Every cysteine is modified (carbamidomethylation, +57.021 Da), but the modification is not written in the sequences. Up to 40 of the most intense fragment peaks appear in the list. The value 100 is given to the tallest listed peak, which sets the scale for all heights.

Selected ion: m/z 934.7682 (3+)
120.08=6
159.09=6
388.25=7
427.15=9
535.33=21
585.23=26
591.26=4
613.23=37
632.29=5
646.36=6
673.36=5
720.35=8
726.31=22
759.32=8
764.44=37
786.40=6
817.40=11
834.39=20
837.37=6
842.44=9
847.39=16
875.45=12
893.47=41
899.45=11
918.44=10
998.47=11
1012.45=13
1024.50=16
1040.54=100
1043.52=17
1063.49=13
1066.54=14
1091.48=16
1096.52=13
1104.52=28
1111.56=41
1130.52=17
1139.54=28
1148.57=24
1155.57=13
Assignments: y4 388.25, y5 535.33, y7 764.44, y8 893.47, y9 1040.54, y10 1111.56, b4 427.15, b5 613.23, b6 726.31, b9 1091.48, y6-NH3 646.36, y8-H2O 875.45, y16-H2O++ 847.39, b15-H2O++ 837.37, a5 585.23, a9 1063.49, F immonium 120.08, W immonium 159.09
Sequences that fit: {"(pyro)-QAEDWLLDHPDADTTAFETQFGALK": 0.90}
Modifications: cyclisation to pyroglutamate on the N-terminus | Chemical formula: C126H180N30O43 | Monoisotopic mass: 2801.2821 Da | Precursor error: +0.3 ppm | Intensity explained: 59% | Bonds covered: 10 of 24 | Protein: DnaK family domain containing protein (BN1205_012935, A0A125YRM9) | Protein positions: 589-613 | Organism: Toxoplasma gondii | Observed mass: 2801.283 Da | Order taken from the database: Q1-D4, L7-H9, P10-T15, T19-Q20, G22-K25

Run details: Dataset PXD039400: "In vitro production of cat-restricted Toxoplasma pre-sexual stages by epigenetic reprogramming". The study's record names Homo sapiens and Toxoplasma gondii RH. Sample details: strain: RH AP2XII-1 mAID / AP2XI-2 mAID; material: infected human foreskin fibroblast cells; genotype: AP2XII-1 and AP2XI-2 conditional double knockdown (auxin-inducible degron); treatment: indole-3-acetic acid (AP2 depletion); time: 48 h; medium: DMEM with 10% fetal bovine serum. Cleaved with trypsin. Measured on Q Exactive HF.